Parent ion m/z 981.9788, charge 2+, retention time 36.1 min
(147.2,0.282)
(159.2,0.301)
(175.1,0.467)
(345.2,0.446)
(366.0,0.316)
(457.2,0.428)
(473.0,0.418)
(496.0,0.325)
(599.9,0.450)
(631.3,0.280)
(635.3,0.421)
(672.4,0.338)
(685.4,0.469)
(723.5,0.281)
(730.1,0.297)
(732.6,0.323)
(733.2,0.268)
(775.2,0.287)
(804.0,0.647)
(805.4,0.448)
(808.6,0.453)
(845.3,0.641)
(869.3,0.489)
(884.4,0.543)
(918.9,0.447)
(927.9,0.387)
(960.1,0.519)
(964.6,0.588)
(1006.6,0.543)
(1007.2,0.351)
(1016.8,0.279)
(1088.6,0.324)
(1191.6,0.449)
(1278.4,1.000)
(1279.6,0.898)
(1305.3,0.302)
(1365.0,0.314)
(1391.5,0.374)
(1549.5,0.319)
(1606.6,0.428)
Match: VASVGSAISNASNASNATGER (0.90)
Mods: none
Chemical formula: C77H131N27O33
Monoisotopic mass: 1961.9403 Da
Precursor mass error: +1.4 ppm
Explained intensity: 39%
Bond coverage: 8 of 20
Protein's organism: Xenopus laevis
Precursor neutral mass: 1961.943 Da
Order not shown by the fragments: V1-V4, S6-A7, N10-A11, S12-N13, A14-E20
Annotation: 175.1 y1, 631.3 y13-H2O 2+ or y13-NH3 2+, 685.4 b8, 775.2 y16 2+, 804.0 y17 2+, 805.4 y8, 1006.6 y10, 1191.6 y12, 1278.4 y13, 1279.6 y13 M+1, 1391.5 y14, 1549.5 y16, 1606.6 y17

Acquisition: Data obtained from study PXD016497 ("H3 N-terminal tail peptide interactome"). Sampled organism(s): Xenopus laevis. Sample conditions: material: egg extract; extract: biotinylated H3.3 N-terminal tail peptide pull-down, streptavidin beads. Protease: trypsin. How were the spectra acquired? On Orbitrap Fusion, using HCD. Fragments were measured at unit resolution, so match them within 0.5 m/z.